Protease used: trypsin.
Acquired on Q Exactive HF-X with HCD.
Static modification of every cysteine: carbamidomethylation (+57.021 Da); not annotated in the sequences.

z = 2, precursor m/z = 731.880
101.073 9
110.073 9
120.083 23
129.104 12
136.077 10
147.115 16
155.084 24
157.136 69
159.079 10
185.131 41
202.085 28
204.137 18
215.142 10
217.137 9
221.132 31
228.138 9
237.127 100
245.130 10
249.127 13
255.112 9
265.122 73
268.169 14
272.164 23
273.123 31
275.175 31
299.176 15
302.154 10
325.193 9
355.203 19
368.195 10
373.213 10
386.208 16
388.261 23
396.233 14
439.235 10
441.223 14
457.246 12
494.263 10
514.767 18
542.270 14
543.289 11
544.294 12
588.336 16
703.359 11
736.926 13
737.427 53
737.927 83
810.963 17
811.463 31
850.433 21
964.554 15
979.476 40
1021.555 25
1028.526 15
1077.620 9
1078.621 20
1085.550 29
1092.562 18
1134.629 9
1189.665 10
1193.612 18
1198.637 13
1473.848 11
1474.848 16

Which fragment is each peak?
237.127 a2+, 265.122 b2+, 1085.550 y9+, 1021.555 y9-CH4SO+, 120.083 immonium F, 514.767 y8++, 147.115 y1+, 1028.526 y8+, 268.169 int(IGP), 542.270 y4+, 441.223 y3+, 1198.637 y10+, 129.104 y1-H2O+, 136.077 immonium Y, 302.154 int(GPF), 1134.629 y10-CH4SO+

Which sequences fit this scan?
TYIGPFEITFM[Oxidation]K
Assignment confidence: 99%
Not ruled out: nothing close
Looks chimeric with: ALNSAIFPGIQGGPLEHVIAGK [z=3] - 185.131 b2+, 204.137 y2+, 275.175 y3+, 299.176 b3+, 386.208 b4+, 388.261 y4+, 457.246 b5+, 1077.620 y11+